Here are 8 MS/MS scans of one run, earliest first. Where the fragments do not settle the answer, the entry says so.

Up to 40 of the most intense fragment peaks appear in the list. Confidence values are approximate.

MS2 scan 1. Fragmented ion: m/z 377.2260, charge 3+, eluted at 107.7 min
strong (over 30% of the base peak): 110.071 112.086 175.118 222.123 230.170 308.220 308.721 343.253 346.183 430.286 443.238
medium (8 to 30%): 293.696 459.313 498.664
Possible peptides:
- [TMT6plex]-LSRTPGNR	leaning, 80%
Ions assigned: 112.086 imm. R-NH3; 175.118 y1; 222.123 y4++; 230.170 whole tag; 293.696 b3++; 343.253 b1; 346.183 y3; 430.286 b2; 443.238 y4

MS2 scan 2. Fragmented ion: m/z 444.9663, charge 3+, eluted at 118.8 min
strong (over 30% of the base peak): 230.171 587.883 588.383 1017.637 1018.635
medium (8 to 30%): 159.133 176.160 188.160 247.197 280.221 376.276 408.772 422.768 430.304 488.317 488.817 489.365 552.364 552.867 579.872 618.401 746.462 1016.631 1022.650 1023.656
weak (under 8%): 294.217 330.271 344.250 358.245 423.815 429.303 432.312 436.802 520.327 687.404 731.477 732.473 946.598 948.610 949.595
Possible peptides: not identified

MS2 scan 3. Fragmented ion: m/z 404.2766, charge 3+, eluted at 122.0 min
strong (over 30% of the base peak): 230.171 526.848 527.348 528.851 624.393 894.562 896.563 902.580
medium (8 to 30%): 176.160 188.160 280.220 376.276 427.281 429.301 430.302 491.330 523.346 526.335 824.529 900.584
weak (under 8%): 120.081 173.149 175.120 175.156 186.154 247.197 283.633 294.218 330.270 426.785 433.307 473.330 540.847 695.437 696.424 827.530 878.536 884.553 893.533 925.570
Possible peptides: no confident match

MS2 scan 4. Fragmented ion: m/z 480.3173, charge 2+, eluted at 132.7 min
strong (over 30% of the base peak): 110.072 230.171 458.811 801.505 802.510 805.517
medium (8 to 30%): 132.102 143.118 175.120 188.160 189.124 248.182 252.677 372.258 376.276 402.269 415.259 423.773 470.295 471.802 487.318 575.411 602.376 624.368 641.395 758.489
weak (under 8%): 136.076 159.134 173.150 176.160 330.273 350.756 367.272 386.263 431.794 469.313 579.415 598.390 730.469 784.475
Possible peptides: not identified

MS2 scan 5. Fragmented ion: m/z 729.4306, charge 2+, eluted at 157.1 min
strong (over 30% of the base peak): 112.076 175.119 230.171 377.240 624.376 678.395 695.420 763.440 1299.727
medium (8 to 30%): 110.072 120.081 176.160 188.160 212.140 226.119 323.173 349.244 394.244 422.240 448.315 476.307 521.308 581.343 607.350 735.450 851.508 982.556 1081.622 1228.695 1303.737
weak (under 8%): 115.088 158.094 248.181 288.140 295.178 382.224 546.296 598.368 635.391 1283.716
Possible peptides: unknown

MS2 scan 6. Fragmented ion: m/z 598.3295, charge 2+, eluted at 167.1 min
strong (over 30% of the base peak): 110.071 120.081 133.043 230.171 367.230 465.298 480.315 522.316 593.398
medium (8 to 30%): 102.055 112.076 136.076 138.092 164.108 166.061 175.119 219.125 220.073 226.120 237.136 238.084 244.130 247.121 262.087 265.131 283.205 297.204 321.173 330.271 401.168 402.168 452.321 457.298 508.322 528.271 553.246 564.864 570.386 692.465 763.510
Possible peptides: not identified

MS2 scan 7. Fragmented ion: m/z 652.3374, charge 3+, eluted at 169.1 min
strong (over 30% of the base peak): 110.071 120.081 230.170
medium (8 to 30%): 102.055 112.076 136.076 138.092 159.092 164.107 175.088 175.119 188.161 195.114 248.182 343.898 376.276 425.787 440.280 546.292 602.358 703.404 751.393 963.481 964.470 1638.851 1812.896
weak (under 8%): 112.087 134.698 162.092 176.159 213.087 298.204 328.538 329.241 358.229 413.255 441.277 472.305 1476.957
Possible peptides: unknown

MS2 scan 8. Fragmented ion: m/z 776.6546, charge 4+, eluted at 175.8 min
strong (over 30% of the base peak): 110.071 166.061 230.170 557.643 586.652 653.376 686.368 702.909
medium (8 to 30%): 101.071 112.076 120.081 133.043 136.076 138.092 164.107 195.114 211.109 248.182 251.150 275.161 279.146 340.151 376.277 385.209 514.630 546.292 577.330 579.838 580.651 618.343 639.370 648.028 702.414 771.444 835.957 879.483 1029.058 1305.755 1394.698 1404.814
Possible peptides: unknown

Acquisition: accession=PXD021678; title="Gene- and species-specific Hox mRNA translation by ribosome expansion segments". The analysed material came from Mus musculus. The study asks how a stem-loop in the 5' UTR of mouse Hoxa9 mRNA recruits ribosomes through rRNA expansion segment ES9S. RNA-protein complexes were pulled down with 4xS1m-aptamer fusion RNAs (Hoxa9 elements P3 and P4 in C3H/10T1/2 cell lysate; Hoxa9 IRES180 and an unrelated viral IRES in E11.5 embryo lysate) against an aptamer-only control, and quantified by TMT 6plex. The sample: strain: C3H/10T1/2; material: cell lysate; extract: 4xS1m aptamer RNA pulldown, RNase A eluate. The enzyme used for digestion was trypsin. For these measurements the instrument was LTQ Orbitrap Elite and fragmentation was done by HCD.